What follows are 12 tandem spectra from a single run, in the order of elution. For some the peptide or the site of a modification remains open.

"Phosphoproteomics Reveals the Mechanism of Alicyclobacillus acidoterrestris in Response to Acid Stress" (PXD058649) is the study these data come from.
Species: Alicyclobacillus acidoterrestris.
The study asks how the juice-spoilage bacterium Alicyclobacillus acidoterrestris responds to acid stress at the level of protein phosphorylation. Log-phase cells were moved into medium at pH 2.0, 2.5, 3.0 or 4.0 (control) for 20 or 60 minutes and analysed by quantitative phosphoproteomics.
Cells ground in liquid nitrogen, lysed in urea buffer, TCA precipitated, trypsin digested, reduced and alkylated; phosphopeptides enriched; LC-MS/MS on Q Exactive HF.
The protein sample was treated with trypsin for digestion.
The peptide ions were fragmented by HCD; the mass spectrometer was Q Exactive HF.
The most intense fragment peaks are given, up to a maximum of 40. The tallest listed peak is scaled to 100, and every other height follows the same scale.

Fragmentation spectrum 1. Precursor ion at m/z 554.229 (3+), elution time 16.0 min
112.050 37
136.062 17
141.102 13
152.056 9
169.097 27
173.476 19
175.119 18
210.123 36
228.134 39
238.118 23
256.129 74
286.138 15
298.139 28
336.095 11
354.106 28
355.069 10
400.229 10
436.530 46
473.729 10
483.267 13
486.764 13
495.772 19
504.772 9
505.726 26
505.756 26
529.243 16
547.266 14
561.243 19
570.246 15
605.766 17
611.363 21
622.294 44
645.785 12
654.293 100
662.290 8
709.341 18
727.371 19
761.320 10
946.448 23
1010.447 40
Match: S[Phospho]SVPAEPNHDM[Oxidation]PQR, medium, 70%; alternatively SS[Phospho]VPAEPNHDM[Oxidation]PQR, very low, 30%
The peaks do not settle the modification site.
Peak assignments (best match): {"int. PA-CO": 141.102, "int. PA": 169.097, "y1": 175.119, "b3-H3PO4": 256.129, "int. PAE": 298.139, "b3-H2O": 336.095, "b3": 354.106, "y3": 400.229, "y11(3+)": 436.530, "y8-CH4SO(2+)": 473.729, "y4-CH4SO": 483.267, "y8(2+)": 505.726, "y4": 547.266, "y9-H2O(2+)": 561.243, "y9(2+)": 570.246, "y10(2+)": 605.766, "y11-CH4SO(2+)": 622.294, "y11-NH3(2+)": 645.785, "y11(2+)": 654.293, "y5": 662.290, "y8-CH4SO": 946.448, "y8": 1010.447}

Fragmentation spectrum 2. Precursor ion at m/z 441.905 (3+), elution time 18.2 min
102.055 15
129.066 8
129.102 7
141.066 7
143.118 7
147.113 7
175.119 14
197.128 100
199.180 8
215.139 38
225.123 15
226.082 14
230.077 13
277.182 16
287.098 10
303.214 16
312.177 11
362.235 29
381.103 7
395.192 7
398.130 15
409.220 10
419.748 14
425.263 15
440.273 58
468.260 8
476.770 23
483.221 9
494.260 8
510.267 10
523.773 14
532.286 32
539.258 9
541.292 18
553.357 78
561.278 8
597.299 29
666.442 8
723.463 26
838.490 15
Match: ELENDGIIHRK, high, 99%
Peak assignments: {"a1": 102.055, "y1-H2O": 129.102, "y1": 147.113, "a2": 215.139, "b2-H2O": 225.123, "int. ND": 230.077, "y4(2+)": 277.182, "int. NDG": 287.098, "y2": 303.214, "y6(2+)": 362.235, "y7(2+)": 419.748, "y3": 440.273, "y8-NH3(2+)": 468.260, "y8(2+)": 476.770, "y9-H2O(2+)": 532.286, "y9(2+)": 541.292, "y4": 553.357, "y5": 666.442, "y6": 723.463, "y7": 838.490}

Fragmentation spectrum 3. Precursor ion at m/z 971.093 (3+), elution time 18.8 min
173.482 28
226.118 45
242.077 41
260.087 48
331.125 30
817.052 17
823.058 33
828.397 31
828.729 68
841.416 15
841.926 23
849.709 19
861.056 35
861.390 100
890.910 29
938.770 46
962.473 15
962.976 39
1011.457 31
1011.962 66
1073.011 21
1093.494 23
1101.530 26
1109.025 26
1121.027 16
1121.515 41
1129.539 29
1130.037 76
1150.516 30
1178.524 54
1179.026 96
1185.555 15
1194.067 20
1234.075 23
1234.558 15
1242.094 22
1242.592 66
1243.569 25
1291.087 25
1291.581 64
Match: GSDAPQGGGYGGGAPSTSTNTNRS[Phospho]PRPER, very low, 30%; alternatively GSDAPQGGGYGGGAPS[Phospho]TSTNTNRSPRPER, very low, 5%; alternatively GSDAPQGGGYGGGAPSTS[Phospho]TNTNRSPRPER, very low, 5%; alternatively something unlisted, low, 60%
The peaks do not settle the modification site.
Peak assignments (best match): {"int. GAP": 226.118, "b3-H2O": 242.077, "b3": 260.087, "b4": 331.125, "y15-H3PO4(2+)": 841.416, "y19-H3PO4(2+)": 962.473, "y19(2+)": 1011.457, "y19(2+)+i": 1011.962, "y21(2+)": 1121.515, "y23-H3PO4(2+)": 1129.539, "y23-H3PO4(2+)+i": 1130.037, "y23(2+)": 1178.524, "y23(2+)+i": 1179.026, "y25-H3PO4(2+)": 1242.094, "y25(2+)": 1291.087, "y25(2+)+i": 1291.581}

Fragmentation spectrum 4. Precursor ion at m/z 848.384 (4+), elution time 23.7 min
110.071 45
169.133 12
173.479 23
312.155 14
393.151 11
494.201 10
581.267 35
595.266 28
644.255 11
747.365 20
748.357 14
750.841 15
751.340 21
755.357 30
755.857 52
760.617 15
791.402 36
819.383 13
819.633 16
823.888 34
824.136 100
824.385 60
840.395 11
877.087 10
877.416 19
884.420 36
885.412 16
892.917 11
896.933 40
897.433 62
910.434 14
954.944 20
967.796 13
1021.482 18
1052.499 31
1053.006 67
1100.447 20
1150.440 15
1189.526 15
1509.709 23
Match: S[Phospho]DAHTAVHGGHHPVDPSVPVEYHHEENSLR, medium, 70%; alternatively SDAHT[Phospho]AVHGGHHPVDPSVPVEYHHEENSLR, very low, 20%
The peaks do not settle the modification site.
Peak assignments (best match): {"Imm-H": 110.071, "int. PVD": 312.155, "b4-H3PO4": 393.151, "b5-H3PO4": 494.201, "b12-H3PO4(2+)": 595.266, "b12(2+)": 644.255, "y6": 747.365, "b15-H3PO4(2+)": 750.841, "b15-H3PO4(2+)+i": 751.340, "y12(2+)": 755.357, "y12(2+)+i": 755.857, "p-H3PO4(4+)": 823.888, "p-H3PO4(4+)+i": 824.136, "p-H3PO4(4+)+2i": 824.385, "y23(3+)": 877.087, "y23(3+)+i": 877.416, "y7": 884.420, "y15(2+)": 896.933, "y15(2+)+i": 897.433, "y8": 1021.482, "y18(2+)": 1052.499, "y18(2+)+i": 1053.006, "b11": 1150.440, "b12-H3PO4": 1189.526, "y12": 1509.709}

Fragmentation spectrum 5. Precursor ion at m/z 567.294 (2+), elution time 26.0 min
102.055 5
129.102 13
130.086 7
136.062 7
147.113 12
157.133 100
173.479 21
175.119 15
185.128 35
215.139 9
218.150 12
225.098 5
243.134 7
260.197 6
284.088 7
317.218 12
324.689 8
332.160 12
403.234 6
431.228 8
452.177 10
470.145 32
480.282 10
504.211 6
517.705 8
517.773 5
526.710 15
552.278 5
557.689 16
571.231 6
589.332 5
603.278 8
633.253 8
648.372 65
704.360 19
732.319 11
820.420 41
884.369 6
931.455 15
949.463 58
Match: ALEGDPAYVAK, high, 99%
Peak assignments: {"Imm-E": 102.055, "y1-H2O": 129.102, "y1-NH3": 130.086, "y1": 147.113, "a2": 157.133, "b2": 185.128, "int. LE-CO": 215.139, "y2": 218.150, "int. LE": 243.134, "y3": 317.218, "y6(2+)": 324.689, "int. PAY": 332.160, "int. PAYV": 431.228, "y4": 480.282, "y6": 648.372, "y8": 820.420, "y9-H2O": 931.455, "y9": 949.463}

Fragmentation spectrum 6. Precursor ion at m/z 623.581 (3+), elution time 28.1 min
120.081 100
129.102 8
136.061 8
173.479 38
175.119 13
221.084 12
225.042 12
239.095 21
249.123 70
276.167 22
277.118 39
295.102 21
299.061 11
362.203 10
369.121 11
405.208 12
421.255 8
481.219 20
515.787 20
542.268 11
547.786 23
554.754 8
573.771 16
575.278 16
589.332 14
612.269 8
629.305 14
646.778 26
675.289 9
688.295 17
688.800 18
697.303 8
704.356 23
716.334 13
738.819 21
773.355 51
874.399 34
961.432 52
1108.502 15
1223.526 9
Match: FETTS[Phospho]DFSTGSSHETR, fairly high, 90%; alternatively FETT[Phospho]SDFSTGSSHETR, very low, 5%
The peaks do not settle the modification site.
Peak assignments (best match): {"Imm-F": 120.081, "y1": 175.119, "a2": 249.123, "y2": 276.167, "b2": 277.118, "y3": 405.208, "y9(2+)": 481.219, "y4": 542.268, "y10(2+)": 554.754, "y11(2+)": 612.269, "y5": 629.305, "y12-H3PO4(2+)": 646.778, "y13-H3PO4(2+)": 697.303, "y6": 716.334, "y7": 773.355, "y8": 874.399, "y9": 961.432, "y10": 1108.502, "y11": 1223.526}

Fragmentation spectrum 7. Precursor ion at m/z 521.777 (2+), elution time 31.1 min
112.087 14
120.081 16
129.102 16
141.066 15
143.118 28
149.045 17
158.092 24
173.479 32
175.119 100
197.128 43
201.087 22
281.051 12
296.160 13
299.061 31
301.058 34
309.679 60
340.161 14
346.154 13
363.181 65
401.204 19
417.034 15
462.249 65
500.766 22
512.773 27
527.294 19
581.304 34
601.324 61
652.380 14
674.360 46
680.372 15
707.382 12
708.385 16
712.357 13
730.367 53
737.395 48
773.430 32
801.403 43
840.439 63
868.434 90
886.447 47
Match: [Gln->pyro-Glu]-QLAERVGMR, high, 99%
Peak assignments: {"Imm-R-NH3": 112.087, "y1-NH3": 158.092, "y1": 175.119, "a2": 197.128, "int. AE": 201.087, "b3": 296.160, "y5(2+)": 309.679, "y3-NH3": 346.154, "y3": 363.181, "y7-NH3(2+)": 401.204, "y4": 462.249, "p-H2O(2+)": 512.773, "b5": 581.304, "y5-NH3": 601.324, "a6": 652.380, "b6": 680.372, "y6-NH3": 730.367, "b7": 737.395, "y7-NH3": 801.403, "a8": 840.439, "b8": 868.434}

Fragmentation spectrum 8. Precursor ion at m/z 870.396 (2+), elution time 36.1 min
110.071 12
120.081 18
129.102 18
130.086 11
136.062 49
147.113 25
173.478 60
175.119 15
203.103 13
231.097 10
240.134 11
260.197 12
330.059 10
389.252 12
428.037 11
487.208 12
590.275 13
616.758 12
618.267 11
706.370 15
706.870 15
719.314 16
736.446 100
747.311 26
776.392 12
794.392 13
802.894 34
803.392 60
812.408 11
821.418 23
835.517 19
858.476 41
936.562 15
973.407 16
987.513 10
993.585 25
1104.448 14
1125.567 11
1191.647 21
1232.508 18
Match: TEGYS[Phospho]EGTVPLHTLR, fairly high, 90%
Peak assignments: {"Imm-H": 110.071, "y1": 175.119, "a2": 203.103, "b2": 231.097, "y3": 389.252, "y13-H3PO4(2+)": 706.370, "y13-H3PO4(2+)+i": 706.870, "y6": 736.446, "p-H3PO4(2+)": 821.418, "y7": 835.517, "y8": 936.562, "y9": 993.585, "y11-H3PO4": 1191.647}

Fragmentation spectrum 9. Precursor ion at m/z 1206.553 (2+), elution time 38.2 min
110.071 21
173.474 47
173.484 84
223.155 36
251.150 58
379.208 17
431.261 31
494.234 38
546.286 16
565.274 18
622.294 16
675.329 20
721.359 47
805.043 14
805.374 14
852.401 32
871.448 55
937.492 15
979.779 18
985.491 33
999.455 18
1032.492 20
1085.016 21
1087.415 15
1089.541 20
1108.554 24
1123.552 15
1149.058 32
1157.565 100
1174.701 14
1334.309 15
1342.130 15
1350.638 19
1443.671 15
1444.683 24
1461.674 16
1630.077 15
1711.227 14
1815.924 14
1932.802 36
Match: HLGADAGVMISAS[Phospho]HNPVEDNGIK, fairly high, 85%; alternatively HLGADAGVMIS[Phospho]ASHNPVEDNGIK, very low, 10%
The peaks do not settle the modification site.
Peak assignments (best match): {"Imm-H": 110.071, "a2": 223.155, "b2": 251.150, "b4": 379.208, "y4": 431.261, "b5": 494.234, "y5": 546.286, "b6": 565.274, "b7": 622.294, "y6": 675.329, "b8": 721.359, "b9": 852.401, "y8": 871.448, "y9": 985.491, "b20-H3PO4(2+)": 999.455, "y21-H3PO4(2+)": 1032.492, "b12": 1123.552, "p-H3PO4(2+)": 1157.565, "b15-H3PO4": 1443.671, "b15-H3PO4+i": 1444.683}

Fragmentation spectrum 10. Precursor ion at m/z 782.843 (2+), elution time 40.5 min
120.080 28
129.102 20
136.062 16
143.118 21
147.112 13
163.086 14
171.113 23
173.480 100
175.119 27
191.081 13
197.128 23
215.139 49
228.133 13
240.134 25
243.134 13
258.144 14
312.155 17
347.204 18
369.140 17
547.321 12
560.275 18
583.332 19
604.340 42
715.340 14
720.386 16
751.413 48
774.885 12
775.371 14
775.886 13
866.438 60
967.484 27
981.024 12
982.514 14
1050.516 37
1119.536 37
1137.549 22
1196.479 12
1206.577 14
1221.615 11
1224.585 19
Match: ELSST[Phospho]TDFGSLATR, medium, 75%; alternatively ELSS[Phospho]TTDFGSLATR, very low, 10%; alternatively something unlisted, very low, 15%
The peaks do not settle the modification site.
Peak assignments (best match): {"Imm-F": 120.080, "y1": 175.119, "a2": 215.139, "int. GSL-H2O": 240.134, "b2": 243.134, "int. GSL": 258.144, "b3-H2O": 312.155, "y3": 347.204, "y5": 547.321, "y6": 604.340, "y7": 751.413, "y8": 866.438, "y9": 967.484, "y10-H3PO4": 1050.516, "y11-H3PO4": 1137.549, "y12-H3PO4": 1224.585}

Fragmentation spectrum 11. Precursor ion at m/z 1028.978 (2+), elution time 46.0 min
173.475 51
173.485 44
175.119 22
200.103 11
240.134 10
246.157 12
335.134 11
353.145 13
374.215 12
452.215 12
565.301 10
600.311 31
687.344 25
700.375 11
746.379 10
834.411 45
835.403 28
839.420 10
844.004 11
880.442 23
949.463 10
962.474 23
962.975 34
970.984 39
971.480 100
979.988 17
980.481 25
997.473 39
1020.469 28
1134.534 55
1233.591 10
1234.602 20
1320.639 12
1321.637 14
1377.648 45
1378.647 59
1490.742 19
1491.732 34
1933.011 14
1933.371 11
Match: QATS[Phospho]VLGSVHYFSPEQAR, medium, 70%; alternatively QAT[Phospho]SVLGSVHYFSPEQAR, very low, 25%
The peaks do not settle the modification site.
Peak assignments (best match): {"y1": 175.119, "b2": 200.103, "y2": 246.157, "y3": 374.215, "y5": 600.311, "y6": 687.344, "y7": 834.411, "y16-H3PO4(2+)": 880.442, "p-H3PO4(2+)": 979.988, "y8": 997.473, "p-NH3(2+)": 1020.469, "y9": 1134.534, "y10": 1233.591, "y11": 1320.639, "y11+i": 1321.637, "y12": 1377.648, "y12+i": 1378.647, "y13": 1490.742}

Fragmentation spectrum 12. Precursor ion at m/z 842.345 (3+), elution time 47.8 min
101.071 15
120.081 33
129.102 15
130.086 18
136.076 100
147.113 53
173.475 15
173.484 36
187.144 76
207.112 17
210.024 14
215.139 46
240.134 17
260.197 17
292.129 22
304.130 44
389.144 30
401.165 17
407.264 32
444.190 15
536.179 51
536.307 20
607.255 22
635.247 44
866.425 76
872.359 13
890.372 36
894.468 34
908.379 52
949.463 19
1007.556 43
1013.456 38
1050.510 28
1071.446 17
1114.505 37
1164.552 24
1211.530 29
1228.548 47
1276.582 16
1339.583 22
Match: DS[Phospho]FGM[Oxidation]VTTAYQNTM[Oxidation]SNEEFLK, fairly high, 95%
Peak assignments: {"Imm-Q": 101.071, "Imm-F": 120.081, "y1-H2O": 129.102, "y1-NH3": 130.086, "Imm-Y": 136.076, "y1": 147.113, "y2": 260.197, "int. YQ": 292.129, "int. GM[Oxidation]V": 304.130, "b4-H3PO4": 389.144, "y3": 407.264, "b5-H3PO4": 536.179, "y4": 536.307, "b6-H3PO4": 635.247, "y7": 866.425, "b9-H3PO4": 908.379, "y8-CH4SO": 949.463, "y8": 1013.456, "y9-CH4SO": 1050.510, "b10-H3PO4": 1071.446, "y9": 1114.505, "y10-CH4SO": 1164.552, "y10-NH3": 1211.530, "y10": 1228.548, "y11-NH3": 1339.583}